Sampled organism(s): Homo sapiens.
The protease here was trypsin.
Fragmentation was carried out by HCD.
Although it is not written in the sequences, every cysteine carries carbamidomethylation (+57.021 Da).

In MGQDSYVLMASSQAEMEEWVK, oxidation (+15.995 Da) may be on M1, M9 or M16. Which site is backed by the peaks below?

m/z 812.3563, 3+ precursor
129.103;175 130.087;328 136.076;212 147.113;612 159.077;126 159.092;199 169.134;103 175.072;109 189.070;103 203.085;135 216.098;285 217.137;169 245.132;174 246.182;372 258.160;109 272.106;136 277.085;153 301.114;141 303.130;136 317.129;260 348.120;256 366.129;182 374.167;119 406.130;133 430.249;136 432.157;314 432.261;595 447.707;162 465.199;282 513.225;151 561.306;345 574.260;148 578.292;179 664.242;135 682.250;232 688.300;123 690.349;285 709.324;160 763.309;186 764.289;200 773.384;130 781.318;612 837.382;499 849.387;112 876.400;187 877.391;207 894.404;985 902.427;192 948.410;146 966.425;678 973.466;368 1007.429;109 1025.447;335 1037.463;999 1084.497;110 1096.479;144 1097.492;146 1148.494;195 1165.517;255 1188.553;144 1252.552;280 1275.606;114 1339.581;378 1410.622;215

Evidence: y6 at 837.382, y7 at 966.425 and y8 at 1037.463. Fits M16. Does not fit M9. Checked against b8 at 894.404, y7 at 966.425 and y8 at 1037.463: M16 fits, no fit for M1. The modified residue is M16: MGQDSYVLMASSQAEM[Oxidation]EEWVK.

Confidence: almost certain
Assigned peaks: 1037.46 y8, 894.40 b8, 966.43 y7, 147.11 y1, 781.32 b7, 432.26 y3, 837.38 y6, 1339.58 y11, 246.18 y2, 973.47 y8-CH4SO, 561.31 y4, 1025.45 b9, 130.09 y1-NH3, 432.16 b4, 690.35 y5, 216.10 SQ internal, 465.20 DSYV internal, 1252.55 y10, 317.13 b3, 348.12 AEM[Oxidation] internal, 1165.52 y9, 682.25 b6, 1410.62 y12, 136.08 immonium Y, 764.29 b7-NH3, 159.09 immonium W, 1148.49 y9-NH3, 902.43 y7-CH4SO, 876.40 b8-H2O, 763.31 b7-H2O, 366.13 DSY internal, 129.10 y1-H2O, 245.13 LM internal, 217.14 LM-CO internal, 277.09 EM[Oxidation] internal, 574.26 y9-H2O++, 1097.49 b10 iso1, 948.41 y7-H2O, 1096.48 b10, 1188.55 y10-CH4SO, 301.11 GQD internal, 303.13 SSQ internal, 203.09 MA internal, 664.24 b6-H2O, 406.13 EM[Oxidation]E internal, 773.38 y6-CH4SO, 159.08 AS internal, 374.17 ASSQ internal, 175.07 SS internal, 1007.43 b9-H2O, 189.07 b2